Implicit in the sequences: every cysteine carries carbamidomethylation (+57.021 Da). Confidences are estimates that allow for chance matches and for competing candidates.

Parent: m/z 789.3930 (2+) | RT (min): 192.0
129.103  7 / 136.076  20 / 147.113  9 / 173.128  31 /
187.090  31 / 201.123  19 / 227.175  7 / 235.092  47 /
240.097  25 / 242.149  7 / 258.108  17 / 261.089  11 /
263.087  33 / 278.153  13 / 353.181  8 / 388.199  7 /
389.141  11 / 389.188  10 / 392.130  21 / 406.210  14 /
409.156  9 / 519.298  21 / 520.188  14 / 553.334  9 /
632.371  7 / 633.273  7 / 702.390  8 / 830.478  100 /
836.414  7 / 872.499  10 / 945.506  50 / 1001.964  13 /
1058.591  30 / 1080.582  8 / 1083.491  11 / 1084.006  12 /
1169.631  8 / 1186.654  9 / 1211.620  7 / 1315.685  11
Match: MMEQLDPTLLQMK
Est. probability: 0.99
PTMs: none
Calculated mass: 1576.7663 Da
Error: +3.3 ppm
Bond coverage: 9 of 12
Species: Homo sapiens
Order taken from the database: P7-L9
Assigned peaks:
129.103	y1-H2O+
147.113	y1+
227.175	internal LL
235.092	a2+
240.097	internal EQ-H2O
242.149	internal QL
258.108	internal EQ
261.089	internal ME
263.087	b2+
278.153	y2+
388.199	y3-H2O+
389.188	y3-NH3+
392.130	b3+
406.210	y3+
519.298	y4+
520.188	b4+
553.334	internal PTLLQ
633.273	b5+
830.478	y7+
945.506	y8+
1058.591	y9+
1169.631	y10-NH3+
1186.654	y10+
1315.685	y11+

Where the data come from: Species sampled: Homo sapiens. Sample details: material: peripheral blood mononuclear cell nuclear extract; treatment: none (nuclear proteome); extract: nuclear extract, FASP digest; method: label-free, SAX fractionation; fraction: SAX pH 6. Acquired with HCD fragmentation.